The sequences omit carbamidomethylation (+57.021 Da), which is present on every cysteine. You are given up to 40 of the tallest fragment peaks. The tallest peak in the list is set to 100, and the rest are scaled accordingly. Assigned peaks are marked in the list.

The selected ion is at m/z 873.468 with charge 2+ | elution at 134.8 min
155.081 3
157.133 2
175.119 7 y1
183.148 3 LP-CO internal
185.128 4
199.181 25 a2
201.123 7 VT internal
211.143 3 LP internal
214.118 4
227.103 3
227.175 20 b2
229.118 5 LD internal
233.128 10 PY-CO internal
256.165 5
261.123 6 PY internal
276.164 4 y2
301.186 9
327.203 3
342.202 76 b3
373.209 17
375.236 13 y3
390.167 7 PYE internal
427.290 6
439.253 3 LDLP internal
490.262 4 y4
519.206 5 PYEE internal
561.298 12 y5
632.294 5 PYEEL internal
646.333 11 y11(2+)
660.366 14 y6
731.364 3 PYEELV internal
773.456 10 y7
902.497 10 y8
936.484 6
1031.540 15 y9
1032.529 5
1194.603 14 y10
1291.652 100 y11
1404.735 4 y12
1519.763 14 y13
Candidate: ILDLPYEELVADVTR 99%
Chemical formula: C79H128N18O26 | Matched intensity: 86% | Cleavages seen: 13 of 14 | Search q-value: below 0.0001 | Source protein: TPR/sulfotransferase domain protein (SPO2903, Q5LPE5) | Location: 494-508 | Stretches of unproven order: none

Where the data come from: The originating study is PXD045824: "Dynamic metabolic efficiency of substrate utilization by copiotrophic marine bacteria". The study covers Alteromonas macleodii and Ruegeria pomeroyi DSS-3. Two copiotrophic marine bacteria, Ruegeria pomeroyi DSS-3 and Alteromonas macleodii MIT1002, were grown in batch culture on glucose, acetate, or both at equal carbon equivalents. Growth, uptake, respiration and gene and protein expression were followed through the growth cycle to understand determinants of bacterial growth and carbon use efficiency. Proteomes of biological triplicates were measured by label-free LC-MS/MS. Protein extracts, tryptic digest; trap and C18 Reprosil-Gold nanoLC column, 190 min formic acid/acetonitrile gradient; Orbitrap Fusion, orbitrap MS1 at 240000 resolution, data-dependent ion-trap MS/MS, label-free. Conditions of this sample: strain: DSS-3; material: cells; medium: acetate. Proteolysis was carried out with trypsin. Spectra were acquired on Orbitrap Fusion.